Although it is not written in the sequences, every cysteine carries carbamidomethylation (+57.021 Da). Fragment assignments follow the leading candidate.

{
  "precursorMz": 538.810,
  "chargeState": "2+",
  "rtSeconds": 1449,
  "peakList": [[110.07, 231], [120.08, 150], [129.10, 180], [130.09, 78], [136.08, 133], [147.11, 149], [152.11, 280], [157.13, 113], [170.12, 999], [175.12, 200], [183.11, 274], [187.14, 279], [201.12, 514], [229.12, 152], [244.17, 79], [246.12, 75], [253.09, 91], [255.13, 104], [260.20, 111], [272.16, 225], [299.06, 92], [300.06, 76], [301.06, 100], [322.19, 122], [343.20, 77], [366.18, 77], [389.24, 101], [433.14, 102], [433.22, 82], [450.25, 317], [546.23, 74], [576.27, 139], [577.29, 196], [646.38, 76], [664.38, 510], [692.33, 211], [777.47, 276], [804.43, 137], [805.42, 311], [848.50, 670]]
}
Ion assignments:
imm. F 120.08
y1 175.12
a2 201.12
b2 229.12
a3 272.16
y2 322.19
int K(+86.04)Q 343.20
y5++ 389.24
y3-NH3 433.22
y3 450.25
y4 664.38
y5 777.47
y6 848.50
ID: EVALK(+86.04)QFR
Assignment confidence: about even
Other contenders: LDALQTFIR [less likely]
Another sequence also explains some of the peaks.
Measured neutral mass: 1075.605 Da

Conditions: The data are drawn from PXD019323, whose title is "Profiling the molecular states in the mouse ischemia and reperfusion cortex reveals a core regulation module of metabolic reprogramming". Sample organism: Mus musculus. The sample was digested using trypsin. Spectra were acquired by HCD fragmentation; the instrument was Q Exactive Plus.